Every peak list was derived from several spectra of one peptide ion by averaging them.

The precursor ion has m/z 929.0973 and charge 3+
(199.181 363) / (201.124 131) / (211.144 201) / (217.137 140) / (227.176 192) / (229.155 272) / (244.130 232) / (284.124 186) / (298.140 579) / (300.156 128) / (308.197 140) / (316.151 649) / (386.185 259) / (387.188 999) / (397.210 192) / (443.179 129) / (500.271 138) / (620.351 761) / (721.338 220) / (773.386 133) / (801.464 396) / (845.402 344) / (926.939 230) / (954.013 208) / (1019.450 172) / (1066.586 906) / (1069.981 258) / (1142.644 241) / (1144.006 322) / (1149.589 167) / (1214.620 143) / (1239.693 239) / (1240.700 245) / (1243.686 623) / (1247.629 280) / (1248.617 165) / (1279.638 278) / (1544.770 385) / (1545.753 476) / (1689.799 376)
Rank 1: DSLAIFGNDYPTEDGTGVRDYIHVM
Confidence: 0.90
Mods: none | Calculated monoisotopic mass: 2784.2701 Da | Source protein: UDP-glucose 4-epimerase (galE, P09147) | Taxon: Escherichia coli
Fragment assignments: 298.140 = b3-H2O, 316.151 = b3, 386.185 = y3, 387.188 = b4, 443.179 = int(PTED), 500.271 = b5, 845.402 = y15²⁺, 926.939 = y16²⁺, 1069.981 = y19²⁺, 1144.006 = b21²⁺, 1247.629 = y11, 1248.617 = y11+i, 1689.799 = y15

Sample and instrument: The material is from Escherichia coli. Dissociation method: HCD.